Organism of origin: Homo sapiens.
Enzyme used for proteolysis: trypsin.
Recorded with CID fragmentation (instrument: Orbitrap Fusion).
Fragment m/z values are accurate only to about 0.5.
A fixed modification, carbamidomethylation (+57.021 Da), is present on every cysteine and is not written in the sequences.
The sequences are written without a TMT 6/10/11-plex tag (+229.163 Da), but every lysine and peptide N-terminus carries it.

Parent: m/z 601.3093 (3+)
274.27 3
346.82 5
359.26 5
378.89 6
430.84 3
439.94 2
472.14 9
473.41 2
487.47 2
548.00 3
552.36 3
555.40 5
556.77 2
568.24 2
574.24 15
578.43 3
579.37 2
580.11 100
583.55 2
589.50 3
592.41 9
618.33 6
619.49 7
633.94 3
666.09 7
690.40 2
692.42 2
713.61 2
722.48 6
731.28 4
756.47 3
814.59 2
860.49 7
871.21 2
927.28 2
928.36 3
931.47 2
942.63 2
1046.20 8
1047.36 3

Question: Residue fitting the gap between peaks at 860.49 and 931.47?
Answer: The residue mass of alanine (A) is 71.04, which matches the gap of 70.98.

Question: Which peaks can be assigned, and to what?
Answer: y3 at 359.26 | y6++ at 378.89 | y4 or y8++ at 472.14 | b9++ at 592.41 | b4 at 618.33 | y5 at 619.49 | b10++ at 666.09 | b11++ at 722.48 | b5 at 731.28 | y6 at 756.47 | b6 at 860.49 | b7 at 931.47

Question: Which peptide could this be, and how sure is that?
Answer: AVSMLEADHM(ox)LPSR - very high

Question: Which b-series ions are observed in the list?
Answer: b4, b5, b6, b7, b9, b10 and b11.